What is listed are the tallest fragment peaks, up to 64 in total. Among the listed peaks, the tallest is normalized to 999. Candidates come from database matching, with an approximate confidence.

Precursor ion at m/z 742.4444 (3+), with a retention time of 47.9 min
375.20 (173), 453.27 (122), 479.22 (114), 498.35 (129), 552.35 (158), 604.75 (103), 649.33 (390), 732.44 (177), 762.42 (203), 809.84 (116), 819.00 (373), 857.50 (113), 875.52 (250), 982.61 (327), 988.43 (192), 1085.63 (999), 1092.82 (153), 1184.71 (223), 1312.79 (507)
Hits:
- NFLTLPNIKVPLILGIW[Dioxidation]GGK	tentative
Assignments: {"b3": 375.20, "y4": 479.22, "PNIKV internal": 552.35, "y6": 649.33, "b13^2+": 732.44, "y7": 762.42, "y15^2+": 819.00, "y18^2+": 982.61, "y10": 1085.63, "y11": 1184.71, "y12": 1312.79}

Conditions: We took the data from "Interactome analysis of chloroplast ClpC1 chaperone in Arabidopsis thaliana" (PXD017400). Source species: Arabidopsis thaliana. The sample: material: rosette leaf, StrepTactin affinity eluate. Enzyme used for proteolysis: trypsin. The instrument in this experiment was Q Exactive.